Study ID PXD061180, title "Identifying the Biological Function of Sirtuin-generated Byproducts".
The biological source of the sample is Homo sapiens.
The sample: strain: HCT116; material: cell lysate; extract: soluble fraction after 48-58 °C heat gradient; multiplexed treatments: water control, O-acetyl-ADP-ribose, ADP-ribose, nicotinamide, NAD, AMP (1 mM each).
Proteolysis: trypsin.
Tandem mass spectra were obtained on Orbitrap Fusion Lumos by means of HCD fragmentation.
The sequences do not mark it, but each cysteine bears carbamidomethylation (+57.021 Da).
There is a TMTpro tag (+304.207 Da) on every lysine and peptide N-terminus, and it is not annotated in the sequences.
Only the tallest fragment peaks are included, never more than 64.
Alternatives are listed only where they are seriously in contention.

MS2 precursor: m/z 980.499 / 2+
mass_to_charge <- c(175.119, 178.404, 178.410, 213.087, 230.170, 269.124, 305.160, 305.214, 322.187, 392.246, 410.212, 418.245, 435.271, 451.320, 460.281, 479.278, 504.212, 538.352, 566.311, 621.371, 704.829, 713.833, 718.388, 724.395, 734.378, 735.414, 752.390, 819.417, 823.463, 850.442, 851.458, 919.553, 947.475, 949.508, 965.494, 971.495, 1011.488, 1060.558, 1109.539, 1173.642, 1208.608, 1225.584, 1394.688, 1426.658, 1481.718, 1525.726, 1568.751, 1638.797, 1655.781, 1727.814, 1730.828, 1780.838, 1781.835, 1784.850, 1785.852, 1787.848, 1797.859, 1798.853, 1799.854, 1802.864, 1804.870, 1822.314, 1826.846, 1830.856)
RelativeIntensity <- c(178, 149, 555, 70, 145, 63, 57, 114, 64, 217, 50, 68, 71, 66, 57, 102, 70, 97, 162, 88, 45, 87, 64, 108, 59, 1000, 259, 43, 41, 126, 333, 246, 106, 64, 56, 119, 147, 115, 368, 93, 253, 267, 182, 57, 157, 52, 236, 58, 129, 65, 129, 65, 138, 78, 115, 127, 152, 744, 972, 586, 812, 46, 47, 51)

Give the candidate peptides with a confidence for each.
SSSWVCVDNSVIFR [almost certain, 99%]

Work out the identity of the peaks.
y1 (175.119), y2-NH3 (305.160), cleaved tag (305.214), y2 (322.187), b1 (392.246), y3-NH3 (418.245), y3 (435.271), b2 (479.278), b3 (566.311), y5 (621.371), y6-NH3 (718.388), a4 (724.395), b4-H2O (734.378), y6 (735.414), b4 (752.390), a5 (823.463), y7 (850.442), b5 (851.458), y8 (949.508), prec-H2O 2+ (971.495), b6 (1011.488), y9 (1109.539), y10 (1208.608), b8 (1225.584), y11 (1394.688), b10 (1426.658), y12 (1481.718), b11 (1525.726), y13 (1568.751), b12 (1638.797)